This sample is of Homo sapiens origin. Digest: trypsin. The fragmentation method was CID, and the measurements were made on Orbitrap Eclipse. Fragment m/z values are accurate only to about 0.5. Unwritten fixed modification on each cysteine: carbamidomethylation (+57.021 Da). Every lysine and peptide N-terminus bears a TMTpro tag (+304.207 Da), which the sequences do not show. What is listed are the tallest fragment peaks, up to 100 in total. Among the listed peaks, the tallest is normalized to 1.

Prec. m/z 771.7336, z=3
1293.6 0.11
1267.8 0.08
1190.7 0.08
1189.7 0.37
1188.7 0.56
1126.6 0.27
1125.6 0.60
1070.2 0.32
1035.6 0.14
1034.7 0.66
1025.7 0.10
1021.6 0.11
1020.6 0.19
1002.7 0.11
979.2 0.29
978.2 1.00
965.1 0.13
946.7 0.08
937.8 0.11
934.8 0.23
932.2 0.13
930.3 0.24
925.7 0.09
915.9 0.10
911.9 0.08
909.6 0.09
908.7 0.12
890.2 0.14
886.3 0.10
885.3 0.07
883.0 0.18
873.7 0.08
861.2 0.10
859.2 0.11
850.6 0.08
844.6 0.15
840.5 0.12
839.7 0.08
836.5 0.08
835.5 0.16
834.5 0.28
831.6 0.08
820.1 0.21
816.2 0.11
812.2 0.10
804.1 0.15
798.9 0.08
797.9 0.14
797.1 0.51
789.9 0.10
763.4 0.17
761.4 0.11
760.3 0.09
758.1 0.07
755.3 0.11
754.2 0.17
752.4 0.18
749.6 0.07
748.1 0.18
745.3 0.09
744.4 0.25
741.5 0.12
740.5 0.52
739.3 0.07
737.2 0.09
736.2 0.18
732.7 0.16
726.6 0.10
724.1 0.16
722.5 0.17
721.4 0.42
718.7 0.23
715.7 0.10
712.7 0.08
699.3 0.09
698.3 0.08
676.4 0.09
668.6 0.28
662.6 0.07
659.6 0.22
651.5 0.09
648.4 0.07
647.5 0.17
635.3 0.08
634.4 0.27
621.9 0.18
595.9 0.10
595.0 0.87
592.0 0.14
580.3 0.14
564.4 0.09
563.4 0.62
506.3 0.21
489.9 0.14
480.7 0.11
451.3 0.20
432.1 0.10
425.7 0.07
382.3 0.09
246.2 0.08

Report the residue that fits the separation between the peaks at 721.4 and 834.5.
Peak-to-peak difference 113.1; matches leucine or isoleucine (L/I), residue mass 113.1.

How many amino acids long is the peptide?
17 residues.

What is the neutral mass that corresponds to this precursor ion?
The neutral mass is 2312.179 Da, from (m/z − 1.00728) × 3.

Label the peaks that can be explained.
246.2 -> y2, 425.7 -> b5(2+), 506.3 -> y4, 563.4 -> b7(2+), 595.0 -> y10(2+), 634.4 -> y5 or b3, 647.5 -> b9(2+), 668.6 -> y11(2+), 721.4 -> y6, 722.5 -> y6 M+1, 732.7 -> y12(2+), 740.5 -> b10(2+), 763.4 -> b4, 797.1 -> b11(2+), 831.6 -> b12-18(2+) or y14-18(2+), 834.5 -> y7, 835.5 -> y7 M+1, 840.5 -> y14(2+) or b12(2+), 890.2 -> y15(2+), 978.2 -> b14(2+), 1020.6 -> y8, 1021.6 -> y8 M+1, 1034.7 -> b15(2+), 1070.2 -> b16(2+), 1125.6 -> b7, 1126.6 -> b7 M+1, 1188.7 -> y10, 1189.7 -> y10 M+1, 1293.6 -> b9

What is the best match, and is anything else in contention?
DDVESQFPAWISQFLAR - high, 99%

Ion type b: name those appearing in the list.
b4, b5, b7, b9, b10, b11, b14, b15 and b16.